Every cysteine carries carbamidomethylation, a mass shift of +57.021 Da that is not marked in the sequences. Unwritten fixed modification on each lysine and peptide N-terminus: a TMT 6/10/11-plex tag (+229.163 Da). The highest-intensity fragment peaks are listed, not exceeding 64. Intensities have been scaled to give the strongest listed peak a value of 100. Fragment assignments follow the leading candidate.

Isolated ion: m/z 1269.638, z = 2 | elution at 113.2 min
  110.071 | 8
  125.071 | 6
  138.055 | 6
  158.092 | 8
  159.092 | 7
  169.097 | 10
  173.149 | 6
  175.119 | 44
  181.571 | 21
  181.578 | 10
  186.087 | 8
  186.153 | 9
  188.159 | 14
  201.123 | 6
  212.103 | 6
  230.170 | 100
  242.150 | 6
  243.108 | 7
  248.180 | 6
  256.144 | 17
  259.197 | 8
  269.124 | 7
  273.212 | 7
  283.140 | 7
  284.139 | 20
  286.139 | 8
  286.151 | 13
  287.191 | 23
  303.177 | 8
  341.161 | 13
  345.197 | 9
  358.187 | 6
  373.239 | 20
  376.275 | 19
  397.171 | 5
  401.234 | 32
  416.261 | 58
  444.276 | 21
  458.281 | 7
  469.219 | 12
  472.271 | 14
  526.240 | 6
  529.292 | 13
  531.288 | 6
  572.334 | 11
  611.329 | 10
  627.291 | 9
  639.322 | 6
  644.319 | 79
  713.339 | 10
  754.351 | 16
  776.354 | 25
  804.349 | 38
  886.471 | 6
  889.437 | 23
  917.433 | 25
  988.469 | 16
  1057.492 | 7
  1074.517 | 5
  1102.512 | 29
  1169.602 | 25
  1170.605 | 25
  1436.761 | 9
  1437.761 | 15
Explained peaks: 158.092 [y1-NH3], 159.092 [imm(W)], 169.097 [int. PA], 175.119 [y1], 186.087 [int. NA], 212.103 [int. NP], 230.170 [whole tag], 242.150 [int. IQ], 243.108 [int. NAG], 256.144 [int. PW-CO], 259.197 [a1], 283.140 [int. ANP], 284.139 [int. PW], 286.139 [int. GID], 286.151 [y2-NH3], 287.191 [b1], 303.177 [y2], 341.161 [int. PWG], 373.239 [a2], 401.234 [b2], 416.261 [y3], 444.276 [a3], 469.219 [int. PWGQ], 472.271 [b3], 526.240 [int. PWGQG], 529.292 [b4], 531.288 [y4], 627.291 [b5-NH3], 639.322 [int. PWGQGI], 644.319 [b5], 776.354 [a6], 804.349 [b6], 886.471 [y8], 889.437 [a7], 917.433 [b7], 988.469 [b8], 1074.517 [a9], 1102.512 [b9], 1169.602 [y10], 1170.605 [y10 iso1], 1436.761 [y13], 1437.761 [y13 iso1]
Rank 1: GNAGDCLANPAVPWGQGIDIQR, secure, 99%
Mods: only the fixed ones; Formula: C106[13C]4H173N32[15N]O34S; Explained intensity: 80%; Bond coverage: 15 of 21; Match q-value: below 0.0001; Protein match: Glutamate receptor 1 (Gria1, P23818); Observed mass: 2537.261 Da; Residues whose order the peaks leave open: P10-V12, P13-W14, G15-I18

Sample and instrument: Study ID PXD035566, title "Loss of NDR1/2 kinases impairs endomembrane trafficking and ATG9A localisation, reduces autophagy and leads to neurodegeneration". The biological material was derived from Mus musculus. The sample: strain: C57BL/6J background; material: hippocampus; time: postnatal day 20; extract: total proteome (phospho-enrichment flow-through), high-pH reversed-phase fraction; tmt mix: 5 control and 5 Ndr1/2 double knockout hippocampi; fraction: high-pH fraction 4. Protease used: trypsin. The fragmentation method was HCD, and the measurements were made on Orbitrap Eclipse.